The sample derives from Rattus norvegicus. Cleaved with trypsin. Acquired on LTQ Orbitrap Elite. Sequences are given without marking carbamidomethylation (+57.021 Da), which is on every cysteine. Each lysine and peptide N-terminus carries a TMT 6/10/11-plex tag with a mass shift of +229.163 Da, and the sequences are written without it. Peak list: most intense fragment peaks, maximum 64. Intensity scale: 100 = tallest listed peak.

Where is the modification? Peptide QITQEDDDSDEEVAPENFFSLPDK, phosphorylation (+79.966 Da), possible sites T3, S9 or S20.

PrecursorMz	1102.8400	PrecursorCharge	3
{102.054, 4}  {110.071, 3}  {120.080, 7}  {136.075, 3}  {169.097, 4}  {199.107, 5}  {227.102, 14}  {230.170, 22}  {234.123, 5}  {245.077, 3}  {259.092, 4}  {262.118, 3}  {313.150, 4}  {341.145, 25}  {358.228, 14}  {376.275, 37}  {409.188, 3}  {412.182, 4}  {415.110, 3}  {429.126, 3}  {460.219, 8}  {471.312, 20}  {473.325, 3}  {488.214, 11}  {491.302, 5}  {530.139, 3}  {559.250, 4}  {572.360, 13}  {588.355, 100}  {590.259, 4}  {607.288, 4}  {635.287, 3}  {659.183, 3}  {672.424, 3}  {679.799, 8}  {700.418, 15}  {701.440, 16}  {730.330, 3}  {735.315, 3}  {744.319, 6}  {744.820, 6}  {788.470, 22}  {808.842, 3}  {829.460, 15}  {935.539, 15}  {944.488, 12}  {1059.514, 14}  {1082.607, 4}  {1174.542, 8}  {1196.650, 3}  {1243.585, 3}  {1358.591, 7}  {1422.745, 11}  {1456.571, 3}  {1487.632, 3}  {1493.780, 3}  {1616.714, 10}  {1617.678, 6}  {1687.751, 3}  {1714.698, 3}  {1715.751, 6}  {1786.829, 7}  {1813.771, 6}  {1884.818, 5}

Placement on S9 fits b4 at 700.418, b5 at 829.460 and b7 at 1059.514; placement on T3 does not. A modification at S9 accounts for y5 at 788.470, y6 at 935.539 and y10 at 1422.745, whereas one at S20 does not. The site of modification is S9; the peptide is QITQEDDDS[+79.9663]DEEVAPENFFSLPDK.

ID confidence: 99%
Annotated peaks:
mz,ion
102.05,imm E
120.08,imm F
169.10,internal AP
199.11,internal PE-CO
227.10,internal PE
230.17,whole tag
234.12,internal NF-CO
245.08,internal ED
259.09,internal EE
262.12,internal NF
341.15,internal PEN
358.23,b1
376.28,y1
409.19,internal NFF
412.18,internal APEN
471.31,b2
488.21,internal PENF
491.30,y2
572.36,b3
588.36,y3
672.42,a4
700.42,b4
701.44,y4
788.47,y5
829.46,b5
935.54,y6
944.49,b6
1059.51,b7
1082.61,y7
1174.54,b8
1196.65,y8
1358.59,b10-H3PO4
1422.75,y10
1456.57,b10
1487.63,b11-H3PO4
1493.78,y11
1715.75,b13-H3PO4